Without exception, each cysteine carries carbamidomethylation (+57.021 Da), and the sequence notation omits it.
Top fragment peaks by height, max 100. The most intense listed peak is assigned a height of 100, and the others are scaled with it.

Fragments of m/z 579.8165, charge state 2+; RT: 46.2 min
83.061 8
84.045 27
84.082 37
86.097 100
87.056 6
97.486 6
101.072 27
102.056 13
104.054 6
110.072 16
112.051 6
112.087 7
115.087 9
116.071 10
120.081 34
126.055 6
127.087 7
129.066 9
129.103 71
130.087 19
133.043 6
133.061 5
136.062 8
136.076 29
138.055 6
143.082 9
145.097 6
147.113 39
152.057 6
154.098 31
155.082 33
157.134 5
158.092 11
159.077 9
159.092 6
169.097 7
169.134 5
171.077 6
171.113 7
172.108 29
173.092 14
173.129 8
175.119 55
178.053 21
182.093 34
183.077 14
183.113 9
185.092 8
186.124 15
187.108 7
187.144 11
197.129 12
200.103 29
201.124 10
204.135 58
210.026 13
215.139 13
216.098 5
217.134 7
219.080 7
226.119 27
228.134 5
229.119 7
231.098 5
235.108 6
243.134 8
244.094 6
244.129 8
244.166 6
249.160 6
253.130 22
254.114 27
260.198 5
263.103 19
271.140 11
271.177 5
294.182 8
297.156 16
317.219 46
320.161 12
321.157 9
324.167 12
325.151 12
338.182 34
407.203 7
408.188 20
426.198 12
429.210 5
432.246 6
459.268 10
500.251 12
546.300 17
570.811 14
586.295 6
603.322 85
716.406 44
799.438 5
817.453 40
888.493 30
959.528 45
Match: QAAATLGSGNLR
Probability: 0.99
Modified residues: none
Formula: C47H83N17O17
Monoisotopic mass: 1157.6153 Da
Error: +2.7 ppm
Intensity explained: 52%
Bond coverage: 8 of 11
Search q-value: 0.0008
Observed mass: 1157.618 Da
Fragment ions:
ion	m/z
immonium L/I	86.097
y(6)	603.322
y(1)	175.119
y(10)	959.528
y(7)	716.406
y(8)	817.453
b(2)-H2O	182.093
internal AT-H2O	155.082
y(9)	888.493
a(2)	172.108
b(2)	200.103
b(3)-NH3	254.114
immonium Q-NH3	84.045
a(1)	101.072
internal AAT-H2O	226.119
b(3)-H2O	253.130
y(5)	546.300
b(2)-NH3	183.077
internal AT	173.092
precursor-H2O 2+	570.811
internal TL	215.139
b(4)-H2O	324.167
b(5)-NH3	426.198
internal TL-H2O	197.129
b(4)-NH3	325.151
y(1)-NH3	158.092
internal TL-CO	187.144
b(3)	271.140
y(4)	459.268
internal AA-CO	115.087
internal AA	143.082
internal AAT	244.129
immonium R-NH3	112.087
internal LG	171.113
y(6)-NH3	586.295
internal AT-CO	145.097
immonium N	87.056
internal NL	228.134
y(2)-NH3	271.177
y(8)-H2O	799.438

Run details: Proteins were proteolysed with trypsin. Mass spectrometer Q Exactive, fragmentation HCD.